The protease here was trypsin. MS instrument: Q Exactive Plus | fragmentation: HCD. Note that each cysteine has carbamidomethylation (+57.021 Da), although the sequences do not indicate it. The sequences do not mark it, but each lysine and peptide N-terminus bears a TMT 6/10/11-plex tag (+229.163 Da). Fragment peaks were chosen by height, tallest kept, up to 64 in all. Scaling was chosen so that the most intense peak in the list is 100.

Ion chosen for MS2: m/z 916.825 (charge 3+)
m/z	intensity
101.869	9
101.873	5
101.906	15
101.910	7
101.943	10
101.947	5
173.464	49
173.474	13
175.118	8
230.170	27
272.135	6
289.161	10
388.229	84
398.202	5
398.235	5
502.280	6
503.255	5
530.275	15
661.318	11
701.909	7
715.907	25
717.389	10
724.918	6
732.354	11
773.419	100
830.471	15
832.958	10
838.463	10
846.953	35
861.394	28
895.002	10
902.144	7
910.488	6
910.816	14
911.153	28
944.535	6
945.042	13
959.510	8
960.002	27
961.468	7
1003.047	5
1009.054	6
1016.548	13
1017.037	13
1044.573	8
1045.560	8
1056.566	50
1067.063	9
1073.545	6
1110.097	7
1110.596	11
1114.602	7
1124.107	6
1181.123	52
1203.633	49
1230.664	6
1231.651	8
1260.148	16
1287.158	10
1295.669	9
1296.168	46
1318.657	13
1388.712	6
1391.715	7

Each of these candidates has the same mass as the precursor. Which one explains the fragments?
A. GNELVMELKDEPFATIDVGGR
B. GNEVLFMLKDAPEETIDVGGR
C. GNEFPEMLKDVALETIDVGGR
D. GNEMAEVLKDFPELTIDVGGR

D, that is, GNEMAEVLKDFPELTIDVGGR.

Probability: 99%
Peak assignments:
* 175.118 = y1
* 289.161 = y3
* 388.229 = y4
* 503.255 = y5
* 717.389 = y7
* 830.471 = y8
* 959.510 = y9
* 1056.566 = y10
* 1203.633 = y11
* 1318.657 = y12
* 838.463 = y13^2+
* 895.002 = y14^2+
* 944.535 = y15^2+
* 1009.054 = y16^2+
* 1044.573 = y17^2+
* 1110.097 = y18^2+
* 1231.651 = y20^2+
* 530.275 = b3
* 661.318 = b4
* 732.354 = b5
* 861.394 = b6
* 1073.545 = b8
* 715.907 = b9^2+
* 773.419 = b10^2+
* 846.953 = b11^2+
* 960.002 = b13^2+
* 1016.548 = b14^2+
* 1067.063 = b15^2+
* 1181.123 = b17^2+
* 1230.664 = b18^2+
* 272.135 = y3-NH3
* 1114.602 = b16-H2O^2+
* 502.280 = a3
* 910.816 = p-H2O^3+
* 911.153 = p-NH3^3+
* 230.170 = whole tag
* 945.042 = y15^2+ M+1
* 1110.596 = y18^2+ M+1